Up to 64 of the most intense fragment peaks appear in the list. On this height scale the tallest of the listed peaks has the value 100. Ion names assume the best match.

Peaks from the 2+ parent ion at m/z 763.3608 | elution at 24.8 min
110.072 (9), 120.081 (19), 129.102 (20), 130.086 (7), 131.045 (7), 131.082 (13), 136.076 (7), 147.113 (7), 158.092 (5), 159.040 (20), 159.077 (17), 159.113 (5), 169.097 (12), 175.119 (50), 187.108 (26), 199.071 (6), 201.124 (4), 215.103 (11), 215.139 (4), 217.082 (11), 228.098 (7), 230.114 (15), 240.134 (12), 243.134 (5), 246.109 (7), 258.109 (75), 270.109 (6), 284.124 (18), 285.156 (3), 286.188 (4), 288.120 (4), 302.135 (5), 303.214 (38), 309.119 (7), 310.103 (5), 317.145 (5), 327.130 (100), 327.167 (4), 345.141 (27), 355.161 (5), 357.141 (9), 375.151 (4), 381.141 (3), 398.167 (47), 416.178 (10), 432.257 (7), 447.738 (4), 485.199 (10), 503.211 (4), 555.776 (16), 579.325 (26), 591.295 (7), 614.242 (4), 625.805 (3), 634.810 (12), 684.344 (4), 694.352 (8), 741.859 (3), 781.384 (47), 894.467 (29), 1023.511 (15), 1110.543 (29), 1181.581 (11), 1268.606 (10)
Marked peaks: 120.081 (imm F), 131.045 (a1+), 131.082 (internal-SA-CO), 158.092 (y1-NH3+), 159.040 (b1+), 159.077 (internal-SA), 159.113 (internal-VS-CO), 169.097 (internal-VS-H2O), 175.119 (y1+), 187.108 (internal-VS), 199.071 (internal-SE-H2O), 201.124 (internal-IS), 215.139 (internal-EI-CO), 217.082 (internal-SE), 228.098 (internal-SAS-H2O), 230.114 (a2+), 243.134 (internal-EI), 246.109 (internal-SAS), 258.109 (b2+), 270.109 (internal-ASE-H2O), 286.188 (y2-NH3+), 288.120 (internal-ASE), 303.214 (y2+), 317.145 (a3+), 327.130 (b3-H2O+), 345.141 (b3+), 375.151 (internal-SASE), 398.167 (b4-H2O+), 416.178 (b4+), 432.257 (y3+), 447.738 (y7++), 485.199 (b5-H2O+), 503.211 (b5+), 555.776 (y9++), 579.325 (y4+), 591.295 (y10++), 614.242 (b6-H2O+), 625.805 (y11-H2O++), 634.810 (y11++), 684.344 (y12++), 694.352 (y5+), 781.384 (y6+), 894.467 (y7+), 1023.511 (y8+), 1110.543 (y9+), 1181.581 (y10+), 1268.606 (y11+)
Peptide candidates:
1. (carb)-DVSASEISDFEKR (prob. 0.90)
Modifications: carbamylation on the N-terminus
Calculated monoisotopic mass: 1524.7056 Da
Precursor error: +0.9 ppm
Share of listed intensity explained: 86%
Observed mass: 1524.707 Da
Order not fixed by the main ion series: none

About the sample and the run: Digested with trypsin. Fragmentation by HCD; spectra measured on Q Exactive.